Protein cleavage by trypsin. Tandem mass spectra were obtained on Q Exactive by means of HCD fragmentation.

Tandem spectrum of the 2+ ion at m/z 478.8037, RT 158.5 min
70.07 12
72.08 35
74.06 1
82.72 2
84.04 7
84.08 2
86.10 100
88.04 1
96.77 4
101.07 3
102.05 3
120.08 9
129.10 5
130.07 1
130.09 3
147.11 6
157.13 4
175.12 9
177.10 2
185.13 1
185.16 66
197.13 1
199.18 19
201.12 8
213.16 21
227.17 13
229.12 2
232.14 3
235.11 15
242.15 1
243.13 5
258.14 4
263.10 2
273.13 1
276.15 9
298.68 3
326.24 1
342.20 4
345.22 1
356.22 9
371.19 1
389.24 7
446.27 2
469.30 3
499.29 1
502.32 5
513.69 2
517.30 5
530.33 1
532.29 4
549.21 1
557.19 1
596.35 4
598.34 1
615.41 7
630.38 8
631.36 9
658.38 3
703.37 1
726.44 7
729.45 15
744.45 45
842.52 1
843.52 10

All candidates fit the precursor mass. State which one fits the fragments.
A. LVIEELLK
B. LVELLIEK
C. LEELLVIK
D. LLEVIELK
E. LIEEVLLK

The answer is B, LVELLIEK. Count of matched b and y ions: 7 for A, 9 for B, 4 for C, 6 for D and 4 for E.

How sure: confident
What each peak is: 147.11 [y1], 276.15 [y2], 389.24 [y3], 502.32 [y4], 615.41 [y5], 744.45 [y6], 843.52 [y7], 213.16 [b2], 342.20 [b3], 129.10 [y1-18], 130.09 [y1-17], 258.14 [y2-18], 726.44 [y6-18], 185.16 [a2], 199.18 [int. LL-28], 201.12 [int. VE-28], 227.17 [int. LL], 229.12 [int. VE], 243.13 [int. EL], 356.22 [int. ELL], 469.30 [int. ELLI], 72.08 [imm(V)], 84.04 [imm(E-18)], 84.08 [imm(K-17)], 86.10 [imm(L/I)], 102.05 [imm(E)]